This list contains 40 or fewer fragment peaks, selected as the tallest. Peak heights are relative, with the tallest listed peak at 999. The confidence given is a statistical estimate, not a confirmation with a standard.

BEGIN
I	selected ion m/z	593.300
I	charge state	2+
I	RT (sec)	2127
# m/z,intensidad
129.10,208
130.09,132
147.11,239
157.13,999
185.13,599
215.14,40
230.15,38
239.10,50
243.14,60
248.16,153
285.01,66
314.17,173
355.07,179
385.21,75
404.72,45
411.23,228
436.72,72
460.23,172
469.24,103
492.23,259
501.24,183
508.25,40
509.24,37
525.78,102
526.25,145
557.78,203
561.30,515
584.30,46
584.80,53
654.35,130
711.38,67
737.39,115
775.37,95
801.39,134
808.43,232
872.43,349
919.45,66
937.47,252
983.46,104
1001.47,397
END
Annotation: 147.11 is y1, 248.16 is y2, 411.23 is y3, 526.25 is y4, 654.35 is y5, 801.39 is y6, 872.43 is y7, 436.72 is y7++, 1001.47 is y8, 501.24 is y8++, 557.78 is y9++, 185.13 is b2, 314.17 is b3, 385.21 is b4, 775.37 is b7, 129.10 is y1-H2O, 130.09 is y1-NH3, 230.15 is y2-H2O, 508.25 is y4-H2O, 737.39 is y6-CH4SO, 808.43 is y7-CH4SO, 404.72 is y7-CH4SO++, 937.47 is y8-CH4SO, 983.46 is y8-H2O, 469.24 is y8-CH4SO++, 492.23 is y8-H2O++, 525.78 is y9-CH4SO++, 157.13 is a2, 561.30 is precursor-CH4SO++, 584.30 is precursor-H2O++, 215.14 is int(LE-CO), 243.14 is int(LE), 584.80 is precursor-H2O++ M+1
Putative peptide: ALEAM[+15.9949]KDYTK [near certain, 99%]
Modified residues: oxidation on M5 | Chemical formula: C51H84N12O18S | Intensity explained: 91% | Species: Homo sapiens

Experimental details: In terms of species, the sample is from Homo sapiens. Peptide fragmentation: HCD.